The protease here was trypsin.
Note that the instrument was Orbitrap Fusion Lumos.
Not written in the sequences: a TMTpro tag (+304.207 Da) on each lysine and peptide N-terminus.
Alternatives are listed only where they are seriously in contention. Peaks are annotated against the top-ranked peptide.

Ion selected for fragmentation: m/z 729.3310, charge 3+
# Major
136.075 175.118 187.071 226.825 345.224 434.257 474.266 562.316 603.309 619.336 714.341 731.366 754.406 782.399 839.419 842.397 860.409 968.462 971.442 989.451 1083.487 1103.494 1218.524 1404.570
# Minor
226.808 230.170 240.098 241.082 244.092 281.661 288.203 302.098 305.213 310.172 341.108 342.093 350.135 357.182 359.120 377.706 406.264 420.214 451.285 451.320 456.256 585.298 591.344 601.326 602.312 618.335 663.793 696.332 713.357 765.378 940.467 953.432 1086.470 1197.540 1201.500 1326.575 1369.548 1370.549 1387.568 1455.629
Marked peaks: 619.336: b3; 782.399: b4; 860.409: y7; 136.075: imm Y; 731.366: y6; 345.224: y3; 434.257: b1; 474.266: y4; 603.309: y5; 562.316: b2; 839.419: b5; 754.406: a4; 989.451: y8; 968.462: b6; 1218.524: y10; 175.118: y1; 842.397: y7-H2O; 1103.494: y9; 714.341: y6-NH3; 1083.487: b7; 971.442: y8-H2O; 187.071: int(GE); 1086.470: y9-NH3; 1201.500: y10-NH3; 1387.568: y12-NH3; 302.098: int(GED); 601.326: b3-H2O; 585.298: y5-H2O; 713.357: y6-H2O; 288.203: y2; 305.213: whole tag; 940.467: a6; 341.108: int(EDN-H2O); 244.092: int(NE); 1197.540: b8; 357.182: y6-H2O^2+; 456.256: y4-H2O; 406.264: a1; 1326.575: b9; 359.120: int(EDN); 602.312: b3-NH3; 591.344: a3; 765.378: b4-NH3; 350.135: int(YGE); 1455.629: b10
Ranked matches:
1) EQGYGEDNEEQEEGLR [confident]
Modified residues: only the fixed ones
Precursor mass error: -0.9 ppm
Explained intensity: 86%
Bonds covered: 15 of 15
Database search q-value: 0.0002
Observed mass: 2184.971 Da